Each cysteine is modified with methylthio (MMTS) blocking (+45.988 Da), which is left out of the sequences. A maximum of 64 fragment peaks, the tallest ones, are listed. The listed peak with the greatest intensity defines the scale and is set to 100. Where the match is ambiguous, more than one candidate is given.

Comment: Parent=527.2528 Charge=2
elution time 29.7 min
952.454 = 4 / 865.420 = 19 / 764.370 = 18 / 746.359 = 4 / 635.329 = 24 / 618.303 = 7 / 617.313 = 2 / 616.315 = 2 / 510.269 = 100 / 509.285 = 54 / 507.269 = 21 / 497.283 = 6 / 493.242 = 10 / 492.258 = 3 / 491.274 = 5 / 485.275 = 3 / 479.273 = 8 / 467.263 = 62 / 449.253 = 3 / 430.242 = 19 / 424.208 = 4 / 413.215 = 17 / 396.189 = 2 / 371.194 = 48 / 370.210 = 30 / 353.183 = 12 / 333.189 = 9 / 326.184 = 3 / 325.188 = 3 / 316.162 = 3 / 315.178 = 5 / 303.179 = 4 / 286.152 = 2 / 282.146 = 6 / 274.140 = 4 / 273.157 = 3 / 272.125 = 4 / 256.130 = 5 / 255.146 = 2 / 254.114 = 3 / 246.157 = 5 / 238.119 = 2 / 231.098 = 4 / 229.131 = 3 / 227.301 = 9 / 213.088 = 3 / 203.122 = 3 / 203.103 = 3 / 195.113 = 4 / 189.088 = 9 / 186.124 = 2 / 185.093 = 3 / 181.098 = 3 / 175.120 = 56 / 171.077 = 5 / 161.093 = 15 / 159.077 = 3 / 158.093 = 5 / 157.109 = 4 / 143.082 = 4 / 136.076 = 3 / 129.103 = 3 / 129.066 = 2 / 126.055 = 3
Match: TSTEQGFQR
Estimated confidence: 99%
Could also be: none found
PTMs: none | Molecular formula: C43H68N14O17 | Monoisotopic mass: 1052.4887 Da | Mass error: +2.2 ppm | Explained intensity: 29% | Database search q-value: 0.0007 | Protein: V-type proton ATPase subunit G2 (VHA-G2, O82629) | Position in protein: 47-55 | Measured neutral mass: 1052.491 Da
Explained peaks:
mz,ion
157.109,y1-H2O
158.093,y1-NH3
161.093,a2
171.077,b2-H2O
175.120,y1
189.088,b2
272.125,b3-H2O
286.152,y2-NH3
303.179,y2
424.208,y7-H2O 2+
507.269,y4
618.303,y5-NH3
635.329,y5
746.359,y6-H2O
764.370,y6
865.420,y7
952.454,y8

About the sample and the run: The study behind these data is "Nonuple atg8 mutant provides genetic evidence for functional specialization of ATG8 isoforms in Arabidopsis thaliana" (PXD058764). Organism of origin: Arabidopsis thaliana. Experimental condition: strain: Col-0; material: seedlings, 7-day-old; extract: streptavidin pull-down of biotinylated proteins, on-bead trypsin digest. Proteins were subjected to digestion with trypsin. Fragmentation was carried out by HCD, with Orbitrap Exploris 480 as the instrument.